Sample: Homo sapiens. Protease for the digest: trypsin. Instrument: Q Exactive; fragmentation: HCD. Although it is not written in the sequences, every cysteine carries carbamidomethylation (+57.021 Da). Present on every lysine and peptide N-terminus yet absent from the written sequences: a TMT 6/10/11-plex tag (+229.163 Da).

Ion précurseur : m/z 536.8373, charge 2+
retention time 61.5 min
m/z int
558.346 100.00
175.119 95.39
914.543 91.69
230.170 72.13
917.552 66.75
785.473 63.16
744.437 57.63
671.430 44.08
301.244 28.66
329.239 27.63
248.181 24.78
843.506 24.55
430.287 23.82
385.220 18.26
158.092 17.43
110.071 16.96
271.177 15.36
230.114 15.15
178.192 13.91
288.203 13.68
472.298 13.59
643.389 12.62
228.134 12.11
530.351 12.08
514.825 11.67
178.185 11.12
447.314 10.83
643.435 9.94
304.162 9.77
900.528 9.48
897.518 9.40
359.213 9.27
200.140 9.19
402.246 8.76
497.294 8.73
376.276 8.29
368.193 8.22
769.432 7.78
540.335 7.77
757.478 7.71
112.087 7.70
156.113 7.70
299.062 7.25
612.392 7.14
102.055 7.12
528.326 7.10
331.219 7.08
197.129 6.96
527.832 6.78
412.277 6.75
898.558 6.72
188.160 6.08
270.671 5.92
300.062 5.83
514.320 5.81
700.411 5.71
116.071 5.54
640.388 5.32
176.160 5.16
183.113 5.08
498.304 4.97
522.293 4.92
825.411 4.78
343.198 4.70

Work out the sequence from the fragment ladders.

The neutral mass is 1071.660 Da for the 2+ precursor at m/z 536.8373.

We read the y series from the C-terminus, starting from water plus a proton (19.018):
y1 175.119: +156.101 = R
y2 288.203: +113.084 = L/I
y3 402.246: +114.043 = N
y5 643.389: +241.143 = a gap consistent with L/I + Q
y6 744.437: +101.048 = T
How far from the last y ion to MH+? 328.23 = V with the terminal +229.16

b ladder, starting at 1.007 for a proton, read from the N-terminus:
b1 329.239: +328.232 = V with the terminal +229.16
b2 430.287: +101.048 = T
b3 558.346: +128.059 = Q
b4 671.430: +113.084 = L/I
b5 785.473: +114.043 = N
b6 898.558: +113.085 = L/I
From: last b ion; to: whole peptide (MH+ - H2O); difference: 156.10 = R

Matched peptide: VTQINLR. Calculated mass: 1071.660 Da. Caveat: nothing in these steps tells L from I.

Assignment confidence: very likely, 95%
Peaks accounted for: 175.12 y1 +R, 288.20 y2 +L, 402.25 y3 +N, 643.39 y5 +QI, 744.44 y6 +T, 329.24 b1 +V, 430.29 b2 +T, 558.35 b3 +Q, 671.43 b4 +I, 785.47 b5 +N, 898.56 b6 +L, 158.09 y1-NH3, 271.18 y2-NH3, 385.22 y3-NH3, 498.30 y4-NH3, 412.28 b2-H2O, 540.34 b3-H2O, 301.24 a1, 530.35 a3, 643.44 a4, 757.48 a5, 527.83 p-H2O^2, 528.33 p-NH3^2, 200.14 int. IN-CO, 228.13 int. IN, 230.11 int. TQ, 343.20 int. TQI, 112.09 immonium R-NH3, 230.17 tag ion